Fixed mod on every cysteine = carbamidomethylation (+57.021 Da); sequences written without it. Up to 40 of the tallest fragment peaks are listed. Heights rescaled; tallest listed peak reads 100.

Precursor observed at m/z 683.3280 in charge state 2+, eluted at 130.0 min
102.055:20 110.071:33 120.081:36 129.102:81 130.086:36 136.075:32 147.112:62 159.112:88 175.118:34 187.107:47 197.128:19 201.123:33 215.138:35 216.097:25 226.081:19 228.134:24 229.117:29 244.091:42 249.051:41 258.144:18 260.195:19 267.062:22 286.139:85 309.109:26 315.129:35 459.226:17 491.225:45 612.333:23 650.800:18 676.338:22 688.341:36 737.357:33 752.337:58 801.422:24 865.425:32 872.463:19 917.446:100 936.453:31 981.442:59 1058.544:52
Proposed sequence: SVNEALGWM(ox)NTK
Certainty: highly likely, 90%
Next best: none
Monoisotopic mass: 1364.6395 Da | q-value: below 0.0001 | Species: Danio rerio | Neutral mass: 1364.641 Da | Order not fixed by the main ion series: S1-V2, N3-E4, G7-T11
Ion assignments: 147.112 [y1], 752.337 [y6], 865.425 [y7], 936.453 [y8], 187.107 [b2], 129.102 [y1-H2O], 130.086 [y1-NH3], 491.225 [y4-H2O], 688.341 [y6-CH4SO], 801.422 [y7-CH4SO], 872.463 [y8-CH4SO], 159.112 [a2], 315.129 [int. NEA], 102.055 [imm E]

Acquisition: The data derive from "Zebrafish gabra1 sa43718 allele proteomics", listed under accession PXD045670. The specimen is from Danio rerio. Conditions of this sample: material: whole brain homogenate. Cleaved with trypsin. For these measurements the instrument was Q Exactive.